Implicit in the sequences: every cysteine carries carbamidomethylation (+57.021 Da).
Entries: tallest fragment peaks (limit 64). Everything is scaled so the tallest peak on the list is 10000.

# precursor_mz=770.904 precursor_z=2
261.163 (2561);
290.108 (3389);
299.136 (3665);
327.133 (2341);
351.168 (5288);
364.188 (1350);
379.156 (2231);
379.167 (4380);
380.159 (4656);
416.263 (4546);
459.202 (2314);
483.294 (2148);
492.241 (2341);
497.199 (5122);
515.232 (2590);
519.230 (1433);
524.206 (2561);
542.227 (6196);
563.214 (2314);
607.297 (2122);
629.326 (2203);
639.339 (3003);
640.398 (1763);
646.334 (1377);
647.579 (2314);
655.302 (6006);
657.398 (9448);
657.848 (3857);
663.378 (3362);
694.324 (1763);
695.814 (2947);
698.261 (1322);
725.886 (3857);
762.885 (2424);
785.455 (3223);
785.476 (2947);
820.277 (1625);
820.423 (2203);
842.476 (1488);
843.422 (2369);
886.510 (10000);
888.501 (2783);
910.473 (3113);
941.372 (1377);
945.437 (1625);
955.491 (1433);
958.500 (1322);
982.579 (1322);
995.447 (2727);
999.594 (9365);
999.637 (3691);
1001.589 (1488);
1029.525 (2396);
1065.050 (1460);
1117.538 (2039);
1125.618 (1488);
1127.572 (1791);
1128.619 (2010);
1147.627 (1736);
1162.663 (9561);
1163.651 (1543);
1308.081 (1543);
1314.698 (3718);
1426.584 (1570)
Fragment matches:
m/z 351.17: a3
m/z 379.16: b3
m/z 416.26: y3
m/z 483.29: internal QQLI
m/z 524.21: b4-18
m/z 542.23: b4
m/z 655.30: b5
m/z 657.40: y5
m/z 785.46: y6
m/z 886.51: y7
m/z 982.58: y8-17
m/z 995.45: b8-17
m/z 999.59: y8
m/z 1162.66: y9
Top hit: TNYYITQQLIQR
Confidence in the match: confident
Modifications: none; Chemical formula: C69H109N19O21; Measured neutral mass: 1539.793 Da; Order not shown by the fragments: T1-Y3, Q8-L9, I10-R12

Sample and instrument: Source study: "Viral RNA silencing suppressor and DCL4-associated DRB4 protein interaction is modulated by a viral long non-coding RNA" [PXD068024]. The sample derives from Nicotiana benthamiana. Experimental condition: material: leaf; treatment: TurboID-EYFP-p14 (bait); extract: streptavidin enrichment of biotinylated proteins; dose: 200 µM biotin; time: 40 h post-infiltration plus 6 h biotin; method: timsTOF Pro 2, DDA. The proteins had been digested by trypsin.